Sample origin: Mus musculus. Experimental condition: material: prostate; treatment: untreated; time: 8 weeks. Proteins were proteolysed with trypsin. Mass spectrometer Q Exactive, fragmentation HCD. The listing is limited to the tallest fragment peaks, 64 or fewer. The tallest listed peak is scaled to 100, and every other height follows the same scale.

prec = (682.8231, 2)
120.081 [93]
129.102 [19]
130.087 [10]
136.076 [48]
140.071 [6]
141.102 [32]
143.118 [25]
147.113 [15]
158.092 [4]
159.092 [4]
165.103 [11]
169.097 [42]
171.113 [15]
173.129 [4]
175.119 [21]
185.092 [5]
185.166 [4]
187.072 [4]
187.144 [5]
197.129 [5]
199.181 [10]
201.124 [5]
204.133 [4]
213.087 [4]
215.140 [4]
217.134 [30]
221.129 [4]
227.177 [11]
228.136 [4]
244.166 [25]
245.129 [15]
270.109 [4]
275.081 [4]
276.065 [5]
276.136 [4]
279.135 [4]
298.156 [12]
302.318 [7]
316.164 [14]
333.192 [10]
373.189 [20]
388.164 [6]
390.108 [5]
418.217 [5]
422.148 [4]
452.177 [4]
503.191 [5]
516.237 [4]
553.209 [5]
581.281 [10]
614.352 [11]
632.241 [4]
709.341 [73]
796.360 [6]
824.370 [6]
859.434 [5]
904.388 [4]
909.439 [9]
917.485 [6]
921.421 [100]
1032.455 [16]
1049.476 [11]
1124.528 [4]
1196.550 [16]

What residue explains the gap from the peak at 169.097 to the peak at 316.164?
The peaks are 147.067 apart, matching phenylalanine (F) with residue mass 147.068.

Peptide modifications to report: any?
No, none.

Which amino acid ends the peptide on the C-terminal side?
Arginine, written R.

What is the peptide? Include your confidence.
APFQPDGAYGWR
P(correct): 99%

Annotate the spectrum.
{"F immonium": 120.081, "Y immonium": 136.076, "a2": 141.102, "y1-NH3": 158.092, "W immonium": 159.092, "b2": 169.097, "y1": 175.119, "int(PD-CO)": 185.092, "int(PD)": 213.087, "int(PF-CO)": 217.134, "int(PF)": 245.129, "int(PDG)": 270.109, "int(FQ)": 276.136, "b3-H2O": 298.156, "b3": 316.164, "int(PFQ)": 373.189, "y3": 418.217, "y9-H2O^2": 516.237, "y4": 581.281, "y6": 709.341, "y7": 824.370, "y8-NH3": 904.388, "y8": 921.421, "y9-NH3": 1032.455, "y9": 1049.476, "y10": 1196.550}

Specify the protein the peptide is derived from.
Tripartite motif-containing protein 14 (Trim14, Q8BVW3), residues 10 to 21.

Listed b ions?
b2 and b3.

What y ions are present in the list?
y1, y3, y4, y6, y7, y8, y9 and y10.

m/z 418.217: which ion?
m/z 418.217 is due to y3, that is, the last 3 residues (GWR), charge 1+.